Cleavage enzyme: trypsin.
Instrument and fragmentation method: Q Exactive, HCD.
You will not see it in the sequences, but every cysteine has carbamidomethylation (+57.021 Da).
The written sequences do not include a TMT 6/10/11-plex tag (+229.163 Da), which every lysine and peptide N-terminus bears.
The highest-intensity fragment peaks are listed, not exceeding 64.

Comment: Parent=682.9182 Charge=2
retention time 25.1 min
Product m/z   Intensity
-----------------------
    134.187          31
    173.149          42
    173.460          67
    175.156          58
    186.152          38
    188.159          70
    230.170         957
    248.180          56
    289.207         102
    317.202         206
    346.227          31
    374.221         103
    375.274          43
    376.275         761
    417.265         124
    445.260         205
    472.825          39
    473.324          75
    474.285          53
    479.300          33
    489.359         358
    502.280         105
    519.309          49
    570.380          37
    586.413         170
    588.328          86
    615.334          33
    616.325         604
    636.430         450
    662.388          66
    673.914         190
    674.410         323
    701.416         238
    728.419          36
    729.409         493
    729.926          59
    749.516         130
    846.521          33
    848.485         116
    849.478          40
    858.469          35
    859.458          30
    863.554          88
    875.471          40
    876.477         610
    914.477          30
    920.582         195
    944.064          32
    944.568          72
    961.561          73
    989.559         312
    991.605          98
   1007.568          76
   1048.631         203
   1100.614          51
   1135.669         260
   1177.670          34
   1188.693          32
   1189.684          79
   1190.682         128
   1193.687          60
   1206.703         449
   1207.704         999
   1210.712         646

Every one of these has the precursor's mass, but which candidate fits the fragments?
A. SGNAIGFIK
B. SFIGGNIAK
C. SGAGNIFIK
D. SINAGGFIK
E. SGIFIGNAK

Candidate C: SGAGNIFIK.

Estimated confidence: near certain, 99%
Peaks accounted for: 230.170 = whole tag, 376.275 = y1, 876.477 = b7, 616.325 = b5, 729.409 = b6, 636.430 = y3, 489.359 = y2, 674.410 = p-NH3^2, 989.559 = b8, 701.416 = a6, 317.202 = b1, 445.260 = b3, 1048.631 = y8, 920.582 = y6, 673.914 = p-H2O^2, 749.516 = y4, 417.265 = a3, 848.485 = a7, 502.280 = b4, 374.221 = b2, 289.207 = a1, 991.605 = y7, 863.554 = y5, 588.328 = a5, 961.561 = a8, 474.285 = a4, 858.469 = b7-H2O, 846.521 = y5-NH3, 346.227 = a2, 859.458 = b7-NH3